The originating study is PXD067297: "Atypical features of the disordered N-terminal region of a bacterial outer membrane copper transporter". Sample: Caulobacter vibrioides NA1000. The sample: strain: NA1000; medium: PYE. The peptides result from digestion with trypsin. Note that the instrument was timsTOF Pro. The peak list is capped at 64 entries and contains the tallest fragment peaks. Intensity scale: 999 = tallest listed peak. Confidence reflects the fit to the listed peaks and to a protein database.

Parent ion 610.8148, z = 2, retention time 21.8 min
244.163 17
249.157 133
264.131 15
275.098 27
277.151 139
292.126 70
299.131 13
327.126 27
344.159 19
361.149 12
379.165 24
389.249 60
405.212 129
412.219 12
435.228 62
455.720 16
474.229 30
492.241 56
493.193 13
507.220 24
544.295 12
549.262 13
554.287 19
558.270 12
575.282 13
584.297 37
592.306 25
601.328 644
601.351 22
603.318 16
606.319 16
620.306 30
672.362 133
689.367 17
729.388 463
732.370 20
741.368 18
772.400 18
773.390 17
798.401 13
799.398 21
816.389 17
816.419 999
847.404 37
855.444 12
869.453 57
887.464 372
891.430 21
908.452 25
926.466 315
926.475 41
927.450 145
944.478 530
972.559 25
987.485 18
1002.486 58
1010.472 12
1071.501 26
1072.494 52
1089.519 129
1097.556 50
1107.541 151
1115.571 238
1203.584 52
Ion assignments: y3 = 389.249, y5 = 601.328, y6 = 672.362, y7 = 729.388, y8 = 816.419, y9 = 944.478, y10 = 1107.541, b2 = 277.151, b3 = 405.212, b4 = 492.241, b5 = 549.262, b6 = 620.306, y5-NH3 = 584.297, y8-H2O = 798.401, y8-NH3 = 799.398, y9-H2O = 926.466, y9-NH3 = 927.450, y10-H2O = 1089.519, b4-H2O = 474.229, a2 = 249.157, a6 = 592.306, int. YQ-CO = 264.131, int. YQ = 292.126
Top candidate: IYQSGAPDTLR 0.99
Mods: none
Molecular formula: C53H85N15O18
Calculated monoisotopic mass: 1219.6197 Da
Error: -3.8 ppm
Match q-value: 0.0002
Protein: Cytokinin riboside 5'-monophosphate phosphoribohydrolase (CCNA_01372, A0A0H3C6D2)
Location: 189-199
Organism: Caulobacter vibrioides
Precursor neutral mass: 1219.615 Da
Termini: one end was not made by the enzyme